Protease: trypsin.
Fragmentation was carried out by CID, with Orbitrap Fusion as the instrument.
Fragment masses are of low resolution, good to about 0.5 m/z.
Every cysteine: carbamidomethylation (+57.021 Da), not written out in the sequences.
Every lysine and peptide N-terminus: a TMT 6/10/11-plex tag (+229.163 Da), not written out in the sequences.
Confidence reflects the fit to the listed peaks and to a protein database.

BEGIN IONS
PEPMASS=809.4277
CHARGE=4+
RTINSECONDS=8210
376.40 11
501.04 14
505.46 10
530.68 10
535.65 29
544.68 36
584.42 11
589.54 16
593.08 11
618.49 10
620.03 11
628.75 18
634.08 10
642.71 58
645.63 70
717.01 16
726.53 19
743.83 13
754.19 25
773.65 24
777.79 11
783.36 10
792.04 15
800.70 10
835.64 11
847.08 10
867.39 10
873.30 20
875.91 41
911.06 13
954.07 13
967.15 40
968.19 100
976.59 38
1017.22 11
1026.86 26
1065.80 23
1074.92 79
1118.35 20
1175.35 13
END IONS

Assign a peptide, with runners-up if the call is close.
FVIHCNSPVW[Oxidation]GADKCEELLEK - fairly high

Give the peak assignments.
ion	m/z
y_1	376.40
y_2	505.46
y_3	618.49
y_8^2	754.19
y_10^2	847.08
y_11^2	875.91
y_12^2	976.59
y_14^2	1074.92
y_14^3	717.01
y_15^2	1118.35
y_16^2	1175.35
b_3	589.54
b_4	726.53
b_6^2	501.04
b_7^2	544.68
b_8^2	593.08
b_9^2	642.71
b_17^3	835.64
b_18^3	873.30
b_19^3	911.06
y_13-18^2	1017.22
y_14-18^2	1065.80

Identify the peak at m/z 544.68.
The ion observed at m/z 544.68 is b_7^2. It represents the first 7 residues (FVIHCNS), charge 2+.

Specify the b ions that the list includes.
b3, b4, b6, b7, b8, b9, b17, b18 and b19.